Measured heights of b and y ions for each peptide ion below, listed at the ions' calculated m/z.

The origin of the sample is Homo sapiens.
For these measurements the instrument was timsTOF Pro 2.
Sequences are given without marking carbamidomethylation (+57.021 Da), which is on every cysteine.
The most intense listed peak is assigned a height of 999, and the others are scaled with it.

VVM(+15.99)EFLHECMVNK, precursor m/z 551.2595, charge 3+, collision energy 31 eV
360.224	695	y3+
459.202	999	y7++
475.222	506	b4+
491.265	246	y4+
515.744	471	y8++
589.278	964	y9++
651.295	370	y5+
653.800	462	y10++
696.311	695	b11++
727.317	766	y11++
776.852	625	y12++
780.338	489	y6+
917.397	770	y7+
1030.481	317	y8+
1292.547	383	b10+
1306.592	370	y10+

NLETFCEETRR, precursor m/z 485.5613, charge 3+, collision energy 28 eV
357.177	357	b3+
432.268	173	y3+
499.230	224	y7++
549.753	632	y8++
561.310	35	y4+
614.275	999	y9++
670.817	176	y10++

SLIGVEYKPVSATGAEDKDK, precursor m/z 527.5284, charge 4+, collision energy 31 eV
371.229	514	b4+
381.685	736	y7++
390.235	530	y3+
505.262	579	y4+
609.304	399	y12++
634.304	576	y5+
673.352	563	y13++
673.372	925	b13++
705.341	465	y6+
754.883	469	y14++
762.363	917	y7+
819.404	576	y15++
859.436	444	b17++
863.411	991	y8+
897.449	999	y17++
934.448	337	y9+
1021.480	350	y10+
1217.601	596	y12+
1345.696	563	y13+

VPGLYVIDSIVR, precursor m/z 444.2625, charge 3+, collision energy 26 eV
274.187	613	y2+
474.303	186	y4+
530.297	246	b5+
589.330	999	y5+
629.366	451	b6+
702.414	492	y6+
964.546	311	y8+